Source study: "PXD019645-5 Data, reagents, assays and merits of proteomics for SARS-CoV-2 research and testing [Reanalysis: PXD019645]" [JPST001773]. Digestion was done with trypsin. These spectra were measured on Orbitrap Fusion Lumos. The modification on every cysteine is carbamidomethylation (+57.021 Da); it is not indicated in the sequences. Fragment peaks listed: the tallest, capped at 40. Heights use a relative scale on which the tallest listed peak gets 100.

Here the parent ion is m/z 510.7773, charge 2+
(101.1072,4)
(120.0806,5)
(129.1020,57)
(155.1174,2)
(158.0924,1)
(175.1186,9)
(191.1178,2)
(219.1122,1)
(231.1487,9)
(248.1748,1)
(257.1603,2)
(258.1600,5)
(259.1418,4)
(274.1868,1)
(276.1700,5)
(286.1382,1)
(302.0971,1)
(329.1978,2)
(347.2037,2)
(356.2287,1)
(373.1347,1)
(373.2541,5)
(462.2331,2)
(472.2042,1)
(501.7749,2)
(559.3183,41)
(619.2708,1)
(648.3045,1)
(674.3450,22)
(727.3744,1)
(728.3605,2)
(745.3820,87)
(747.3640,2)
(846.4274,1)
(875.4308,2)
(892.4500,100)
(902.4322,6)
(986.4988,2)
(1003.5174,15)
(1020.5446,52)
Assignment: KFADGEVVR
Conf.: 0.99
Also possible: -
Modifications: none | Chemical formula: C45H73N13O14 | Calculated mass: 1019.5400 Da | Matched intensity: 80% | Backbone bonds with an ion: 7 of 8 | Neutral mass: 1019.540 Da | Residues the ladder does not order: G5-E6
Fragment matches:
(101.1072,4) <a1>
(120.0806,5) <immonium F>
(129.1020,57) <?>
(155.1174,2) <?>
(158.0924,1) <y1-NH3>
(175.1186,9) <y1>
(191.1178,2) <int. FA-CO>
(219.1122,1) <int. FA>
(231.1487,9) <?>
(248.1748,1) <a2>
(257.1603,2) <y2-NH3>
(258.1600,5) <b2-H2O>
(259.1418,4) <b2-NH3>
(274.1868,1) <y2>
(276.1700,5) <b2>
(286.1382,1) <int. GEV>
(302.0971,1) <int. DGE>
(329.1978,2) <b3-H2O>
(347.2037,2) <b3>
(356.2287,1) <y3-NH3>
(373.1347,1) <int. ADGE>
(373.2541,5) <y3>
(462.2331,2) <b4>
(472.2042,1) <?>
(501.7749,2) <precursor-H2O^2+>
(559.3183,41) <y5>
(619.2708,1) <?>
(648.3045,1) <?>
(674.3450,22) <y6>
(727.3744,1) <y7-H2O>
(728.3605,2) <y7-NH3>
(745.3820,87) <y7>
(747.3640,2) <b7>
(846.4274,1) <b8>
(875.4308,2) <y8-NH3>
(892.4500,100) <y8>
(902.4322,6) <?>
(986.4988,2) <?>
(1003.5174,15) <?>
(1020.5446,52) <precursor>